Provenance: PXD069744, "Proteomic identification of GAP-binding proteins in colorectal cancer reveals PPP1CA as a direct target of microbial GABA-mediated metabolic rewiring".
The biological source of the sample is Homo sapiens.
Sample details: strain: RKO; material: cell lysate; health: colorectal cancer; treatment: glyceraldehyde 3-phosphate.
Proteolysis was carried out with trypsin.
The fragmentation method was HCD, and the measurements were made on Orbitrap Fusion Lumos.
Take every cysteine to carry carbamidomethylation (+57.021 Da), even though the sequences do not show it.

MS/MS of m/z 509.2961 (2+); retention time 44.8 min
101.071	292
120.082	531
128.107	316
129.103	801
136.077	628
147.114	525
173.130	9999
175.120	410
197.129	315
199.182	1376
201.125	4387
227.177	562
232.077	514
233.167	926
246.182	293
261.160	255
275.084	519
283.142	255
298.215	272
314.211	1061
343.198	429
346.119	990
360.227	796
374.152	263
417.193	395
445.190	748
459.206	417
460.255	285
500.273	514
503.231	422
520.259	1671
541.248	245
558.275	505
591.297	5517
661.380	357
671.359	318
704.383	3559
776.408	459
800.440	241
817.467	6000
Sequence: TVLIACNVK
P(correct): 99%
Elemental formula: C44H80N12O13S | Error: +8.6 ppm | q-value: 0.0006 | Taxon: Homo sapiens | Observed mass: 1016.578 Da | Residues the ladder does not order: T1-V2
Annotation:
| m/z | ion |
|---|---|
| 129.10 | y1-H2O |
| 147.11 | y1 |
| 173.13 | a2 |
| 199.18 | LI-CO internal |
| 201.13 | b2 |
| 227.18 | LI internal |
| 232.08 | AC internal |
| 246.18 | y2 |
| 275.08 | CN internal |
| 298.22 | LIA internal |
| 314.21 | b3 |
| 343.20 | y3-NH3 |
| 346.12 | ACN internal |
| 360.23 | y3 |
| 374.15 | CNV internal |
| 445.19 | ACNV internal |
| 459.21 | IACN internal |
| 503.23 | y4-NH3 |
| 520.26 | y4 |
| 591.30 | y5 |
| 704.38 | y6 |
| 800.44 | y7-NH3 |
| 817.47 | y7 |